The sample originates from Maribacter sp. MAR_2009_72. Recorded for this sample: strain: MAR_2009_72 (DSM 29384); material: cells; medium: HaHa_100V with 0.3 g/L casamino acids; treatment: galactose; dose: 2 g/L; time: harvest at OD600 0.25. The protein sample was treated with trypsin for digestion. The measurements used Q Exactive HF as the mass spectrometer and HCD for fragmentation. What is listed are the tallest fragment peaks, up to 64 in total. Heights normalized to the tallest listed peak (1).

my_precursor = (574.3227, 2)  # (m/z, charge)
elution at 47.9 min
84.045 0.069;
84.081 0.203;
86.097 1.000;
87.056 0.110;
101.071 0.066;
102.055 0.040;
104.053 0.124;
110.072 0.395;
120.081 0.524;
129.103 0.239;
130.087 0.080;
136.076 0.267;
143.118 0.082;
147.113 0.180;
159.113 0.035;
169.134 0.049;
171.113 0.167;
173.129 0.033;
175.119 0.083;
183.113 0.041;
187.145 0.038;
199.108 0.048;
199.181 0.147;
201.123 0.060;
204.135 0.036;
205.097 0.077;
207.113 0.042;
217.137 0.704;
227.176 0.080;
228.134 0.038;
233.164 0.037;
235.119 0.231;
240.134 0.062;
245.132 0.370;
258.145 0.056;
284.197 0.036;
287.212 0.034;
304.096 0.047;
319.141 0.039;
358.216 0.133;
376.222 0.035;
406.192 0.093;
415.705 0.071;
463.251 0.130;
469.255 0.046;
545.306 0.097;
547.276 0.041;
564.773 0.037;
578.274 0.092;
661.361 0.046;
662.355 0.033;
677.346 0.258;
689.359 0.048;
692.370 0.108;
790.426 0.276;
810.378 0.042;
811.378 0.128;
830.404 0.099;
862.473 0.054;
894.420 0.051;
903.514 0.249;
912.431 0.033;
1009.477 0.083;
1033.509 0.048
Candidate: MILIVDSGATK (prob. 99%)
Elemental formula: C50H90N12O16S; Theoretical neutral mass: 1146.6318 Da; Precursor mass error: -0.9 ppm; Bond coverage: 7 of 10; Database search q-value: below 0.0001; Neutral mass: 1146.631 Da; Order not shown by the fragments: M1-I2, G8-T10
Ions assigned: 86.097 -> immonium L/I, 217.137 -> a2, 245.132 -> b2, 790.426 -> y8, 677.346 -> y7, 903.514 -> y9, 129.103 -> y1-H2O, 84.081 -> immonium K-NH3, 147.113 -> y1, 199.181 -> internal IL-CO, 358.216 -> b3, 463.251 -> y5, 104.053 -> immonium M, 578.274 -> y6, 130.087 -> y1-NH3, 227.176 -> internal IL, 376.222 -> y4